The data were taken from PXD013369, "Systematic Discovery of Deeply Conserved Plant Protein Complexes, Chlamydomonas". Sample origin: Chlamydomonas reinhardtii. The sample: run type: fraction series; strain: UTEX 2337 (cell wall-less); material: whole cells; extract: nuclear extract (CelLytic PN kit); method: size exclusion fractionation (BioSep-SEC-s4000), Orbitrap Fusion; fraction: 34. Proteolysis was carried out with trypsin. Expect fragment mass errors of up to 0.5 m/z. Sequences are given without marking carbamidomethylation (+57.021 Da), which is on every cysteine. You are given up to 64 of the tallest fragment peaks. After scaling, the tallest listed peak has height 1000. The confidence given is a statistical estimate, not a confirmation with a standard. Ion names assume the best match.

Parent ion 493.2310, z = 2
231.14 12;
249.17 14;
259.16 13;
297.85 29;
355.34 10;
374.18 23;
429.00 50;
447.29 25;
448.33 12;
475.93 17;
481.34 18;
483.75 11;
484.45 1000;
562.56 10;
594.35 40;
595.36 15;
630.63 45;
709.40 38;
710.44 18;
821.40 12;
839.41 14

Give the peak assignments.
447.29 y4, 594.35 y5 +F, 297.85 y5(2+), 709.40 y6 +D, 429.00 y7(2+) +F, 374.18 b3-18, 484.45 precursor-18(2+), 595.36 y5+i, 710.44 y6+i

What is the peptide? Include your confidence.
EFDFGKDK
Confidence: confident

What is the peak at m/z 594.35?
The peak at m/z 594.35 is y5: the last 5 residues (FGKDK), charge 1+.

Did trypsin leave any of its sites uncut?
1 missed: after K6.

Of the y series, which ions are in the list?
y4, y5, y6 and y7.

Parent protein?
38 kDa ribosome-associated protein (Rap38, Q6Y682), residues 312 to 319.